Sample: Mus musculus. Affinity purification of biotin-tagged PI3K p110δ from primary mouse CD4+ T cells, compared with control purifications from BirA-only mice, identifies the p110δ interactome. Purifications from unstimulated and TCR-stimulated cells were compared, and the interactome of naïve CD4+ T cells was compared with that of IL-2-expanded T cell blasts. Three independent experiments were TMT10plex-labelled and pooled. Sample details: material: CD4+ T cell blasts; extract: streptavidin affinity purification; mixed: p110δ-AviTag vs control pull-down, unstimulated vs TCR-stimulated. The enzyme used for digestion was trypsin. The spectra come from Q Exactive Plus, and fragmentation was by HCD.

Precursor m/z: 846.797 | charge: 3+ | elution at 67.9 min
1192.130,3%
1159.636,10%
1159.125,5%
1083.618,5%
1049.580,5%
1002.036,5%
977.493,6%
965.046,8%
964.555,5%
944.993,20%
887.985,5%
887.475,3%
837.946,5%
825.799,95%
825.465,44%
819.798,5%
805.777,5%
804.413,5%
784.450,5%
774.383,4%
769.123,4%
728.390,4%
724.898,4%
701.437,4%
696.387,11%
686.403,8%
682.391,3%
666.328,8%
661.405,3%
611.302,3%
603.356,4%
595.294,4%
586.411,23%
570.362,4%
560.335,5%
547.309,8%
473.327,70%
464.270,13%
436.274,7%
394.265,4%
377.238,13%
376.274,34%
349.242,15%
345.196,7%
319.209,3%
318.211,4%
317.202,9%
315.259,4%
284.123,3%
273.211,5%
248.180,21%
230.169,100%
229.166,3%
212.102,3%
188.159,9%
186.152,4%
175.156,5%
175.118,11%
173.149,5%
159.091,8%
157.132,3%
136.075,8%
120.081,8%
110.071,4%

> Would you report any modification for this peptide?
Yes, report a TMT 6/10/11-plex tag on the N-terminus, oxidation on M3, a TMT 6/10/11-plex tag on K7 and a TMT 6/10/11-plex tag on K17.

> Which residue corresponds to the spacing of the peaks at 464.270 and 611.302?
The separation is 147.032, consistent with methionine (M) with oxidation at residue mass 147.035.

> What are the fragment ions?
376.274 -> y1 +K(tmt), 473.327 -> y2 +P, 586.411 -> y3 +I, 701.437 -> y4 +D, 1083.618 -> y8, 377.238 -> b1 +(tmt)-F, 464.270 -> b2 +S, 611.302 -> b3 +M(ox), 728.390 -> b9²⁺, 547.309 -> b3-CH4SO, 349.242 -> a1, 436.274 -> a2, 825.465 -> prec-CH4SO³⁺, 284.123 -> internal-EGP, 120.081 -> F immonium, 230.169 -> tag ion, 825.799 -> prec-CH4SO³⁺ isotope

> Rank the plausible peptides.
(tmt)-FSM(ox)PGFK(tmt)GEGPEVDIPK(tmt)
ID confidence: 0.99

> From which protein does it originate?
AHNAK nucleoprotein (Ahnak, E9Q616), residues 1513 to 1529.

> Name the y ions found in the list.
y1, y2, y3, y4 and y8.